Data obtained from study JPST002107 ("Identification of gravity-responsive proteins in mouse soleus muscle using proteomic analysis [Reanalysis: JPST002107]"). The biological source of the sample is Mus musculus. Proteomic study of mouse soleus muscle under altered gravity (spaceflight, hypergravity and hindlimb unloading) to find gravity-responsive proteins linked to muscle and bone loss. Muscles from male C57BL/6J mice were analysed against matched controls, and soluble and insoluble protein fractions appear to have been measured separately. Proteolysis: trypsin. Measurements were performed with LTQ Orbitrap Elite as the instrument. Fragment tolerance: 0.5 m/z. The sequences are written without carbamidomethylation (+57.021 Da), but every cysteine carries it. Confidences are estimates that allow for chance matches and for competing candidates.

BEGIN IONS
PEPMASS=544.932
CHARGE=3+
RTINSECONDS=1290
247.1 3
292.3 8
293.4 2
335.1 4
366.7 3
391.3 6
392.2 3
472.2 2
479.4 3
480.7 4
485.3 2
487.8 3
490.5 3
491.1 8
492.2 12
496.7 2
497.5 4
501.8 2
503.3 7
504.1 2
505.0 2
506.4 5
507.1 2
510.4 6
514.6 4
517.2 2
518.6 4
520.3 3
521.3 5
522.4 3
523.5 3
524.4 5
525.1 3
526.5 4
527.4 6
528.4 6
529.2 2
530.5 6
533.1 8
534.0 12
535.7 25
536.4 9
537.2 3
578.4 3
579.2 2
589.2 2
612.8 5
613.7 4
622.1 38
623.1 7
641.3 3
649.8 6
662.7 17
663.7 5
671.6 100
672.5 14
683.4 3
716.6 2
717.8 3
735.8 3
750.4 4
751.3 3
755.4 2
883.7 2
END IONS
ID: YKVSYNKQTGECR [very strong]
Molecular formula: C69H109N21O23S
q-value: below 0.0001
Protein match: Titin (Ttn, A2ASS6)
Location: 1130-1142
Precursor neutral mass: 1631.774 Da
Order not fixed by the main ion series: Y1-K2, S4-N6, Q8-T9, G10-E11, C12-R13
Fragment annotation:
mz,ion
292.3,b2
335.1,y2
391.3,b3
521.3,y4
622.1,y10++ or y5
662.7,y11-H2O++ or y11-NH3++
671.6,y11++
750.4,y6
751.3,y6 13C
755.4,b6